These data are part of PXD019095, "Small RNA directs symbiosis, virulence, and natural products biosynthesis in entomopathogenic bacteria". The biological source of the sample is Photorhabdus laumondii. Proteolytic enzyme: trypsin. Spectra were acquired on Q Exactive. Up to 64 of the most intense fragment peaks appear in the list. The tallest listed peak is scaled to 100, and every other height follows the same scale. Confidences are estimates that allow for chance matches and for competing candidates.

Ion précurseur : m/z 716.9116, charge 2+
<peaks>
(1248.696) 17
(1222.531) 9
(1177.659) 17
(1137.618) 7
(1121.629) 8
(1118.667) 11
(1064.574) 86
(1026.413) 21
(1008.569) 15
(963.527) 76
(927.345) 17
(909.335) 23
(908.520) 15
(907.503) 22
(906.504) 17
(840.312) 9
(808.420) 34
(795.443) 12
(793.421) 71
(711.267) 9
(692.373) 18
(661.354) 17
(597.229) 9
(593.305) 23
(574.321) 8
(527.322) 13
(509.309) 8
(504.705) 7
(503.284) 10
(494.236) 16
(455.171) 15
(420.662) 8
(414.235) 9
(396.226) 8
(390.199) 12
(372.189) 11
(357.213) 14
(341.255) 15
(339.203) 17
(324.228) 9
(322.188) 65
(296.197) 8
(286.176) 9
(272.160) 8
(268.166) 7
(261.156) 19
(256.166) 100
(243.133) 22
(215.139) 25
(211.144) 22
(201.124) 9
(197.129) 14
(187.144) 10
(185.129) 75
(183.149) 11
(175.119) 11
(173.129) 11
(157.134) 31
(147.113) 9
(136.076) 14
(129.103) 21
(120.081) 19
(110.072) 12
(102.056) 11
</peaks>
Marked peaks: imm(F) = 120.081; a2+ = 157.134; internal TV-CO = 173.129; y1+ = 175.119; b2+ = 185.129; internal LT-CO = 187.144; internal LT-H2O = 197.129; internal TV = 201.124; internal LT = 215.139; b3+ = 256.166; internal ALT-H2O = 268.166; internal LTG = 272.160; internal ALT = 286.176; y2+ = 322.188; internal AALT = 357.213; y4+ = 494.236; b6-H2O+ = 509.309; b6+ = 527.322; y5+ = 593.305; y6+ = 692.373; y7+ = 793.421; y8+ = 906.504; y9+ = 963.527; y10+ = 1064.574; y11+ = 1177.659; y12+ = 1248.696
Leading candidate: IAALTGITVVGDFR
How sure: secure
PTMs: none
Calculated monoisotopic mass: 1431.8086 Da
Intensity explained: 60%
Backbone bonds with an ion: 11 of 13
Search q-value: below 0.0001
Species: Photorhabdus laumondii
Measured neutral mass: 1431.809 Da
Order not shown by the fragments: I1-A2, G11-D12